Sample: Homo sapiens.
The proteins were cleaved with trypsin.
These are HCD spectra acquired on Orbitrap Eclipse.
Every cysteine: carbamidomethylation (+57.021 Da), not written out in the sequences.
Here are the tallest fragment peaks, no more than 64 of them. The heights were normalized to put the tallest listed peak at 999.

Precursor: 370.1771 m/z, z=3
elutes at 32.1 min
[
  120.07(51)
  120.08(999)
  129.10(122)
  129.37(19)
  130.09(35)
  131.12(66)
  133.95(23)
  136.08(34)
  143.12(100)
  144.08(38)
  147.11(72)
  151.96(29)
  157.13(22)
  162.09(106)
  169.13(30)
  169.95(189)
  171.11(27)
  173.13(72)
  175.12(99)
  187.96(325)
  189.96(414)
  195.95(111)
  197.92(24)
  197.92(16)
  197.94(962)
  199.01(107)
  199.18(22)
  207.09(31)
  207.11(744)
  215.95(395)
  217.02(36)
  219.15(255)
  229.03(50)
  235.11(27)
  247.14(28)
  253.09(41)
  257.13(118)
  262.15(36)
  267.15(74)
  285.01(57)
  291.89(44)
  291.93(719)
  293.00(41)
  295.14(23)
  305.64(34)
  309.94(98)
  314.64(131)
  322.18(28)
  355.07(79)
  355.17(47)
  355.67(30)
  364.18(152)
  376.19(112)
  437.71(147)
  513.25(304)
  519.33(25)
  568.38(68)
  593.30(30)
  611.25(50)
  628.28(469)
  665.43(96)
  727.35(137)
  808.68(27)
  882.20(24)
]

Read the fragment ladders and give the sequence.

Taking the precursor at m/z 370.1771 with its charge of 3+, we get a neutral mass of 1107.509 Da.

y ladder from the C-terminus, baseline water + proton = 19.018:
y1 175.12: +156.10 = R
y2 262.15: +87.03 = S
y3 376.19: +114.04 = N
y4 513.25: +137.06 = H
y5 628.28: +115.03 = D
y6 727.35: +99.07 = V
Last y ion to MH+: 381.17 = residues not identified by this step

Result: {381.17}VDHNSR, incomplete where a mass is shown.

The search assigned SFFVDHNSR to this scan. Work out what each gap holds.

The gap of 381.17 is SFF, calculated 381.169.
Whole peptide: calculated 1107.510 Da, measured 1107.509.

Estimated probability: 0.99
Marked peaks: [(120.08, "Imm-F"), (175.12, "y1"), (207.11, "a2"), (219.15, "internal FV-CO"), (235.11, "b2"), (247.14, "internal FV"), (253.09, "internal DH"), (257.13, "y4++"), (262.15, "y2"), (267.15, "internal FF-CO"), (295.14, "internal FF"), (305.64, "y5-H2O++"), (314.64, "y5++"), (355.17, "y6-H2O++"), (364.18, "y6++"), (376.19, "y3"), (437.71, "y7++"), (513.25, "y4"), (611.25, "y5-NH3"), (628.28, "y5"), (727.35, "y6")]